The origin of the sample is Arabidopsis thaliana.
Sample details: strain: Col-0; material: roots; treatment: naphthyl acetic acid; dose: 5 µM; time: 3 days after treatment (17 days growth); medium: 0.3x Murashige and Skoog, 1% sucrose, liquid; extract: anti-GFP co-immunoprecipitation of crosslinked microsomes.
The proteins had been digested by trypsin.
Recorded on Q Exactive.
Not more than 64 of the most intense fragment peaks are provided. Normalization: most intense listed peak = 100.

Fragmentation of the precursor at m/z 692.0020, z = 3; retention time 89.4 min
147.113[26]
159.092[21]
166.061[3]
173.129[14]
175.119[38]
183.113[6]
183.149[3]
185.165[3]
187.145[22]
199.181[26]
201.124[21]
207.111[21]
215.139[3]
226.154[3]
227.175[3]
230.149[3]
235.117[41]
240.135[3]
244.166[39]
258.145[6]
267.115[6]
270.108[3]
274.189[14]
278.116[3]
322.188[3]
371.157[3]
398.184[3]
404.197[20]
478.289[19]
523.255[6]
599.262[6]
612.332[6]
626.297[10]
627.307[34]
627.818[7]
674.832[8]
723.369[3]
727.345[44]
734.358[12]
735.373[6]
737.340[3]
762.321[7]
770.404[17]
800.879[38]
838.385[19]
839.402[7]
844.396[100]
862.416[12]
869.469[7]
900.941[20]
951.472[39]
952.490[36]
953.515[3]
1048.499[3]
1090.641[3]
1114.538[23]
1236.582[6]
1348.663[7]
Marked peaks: 244.166 is y2, 951.472 is y7, 147.113 is y1, 1114.538 is y8, 159.092 is immonium W, 404.197 is y3, 838.385 is y6, 626.297 is y9(2+), 674.832 is y10(2+), 1348.663 is y10, 1236.582 is b11, 226.154 is y2-H2O, 737.340 is y5, 398.184 is internal PHY, 278.116 is b3
Candidate sequences:
1. GGYSLFTPHYITWFC[+57.0215]PK 99%
PTMs: carbamidomethylation on C15; Formula: C101H136N22O24S; Intensity explained: 26%; Bond coverage: 10 of 16; Observed mass: 2072.984 Da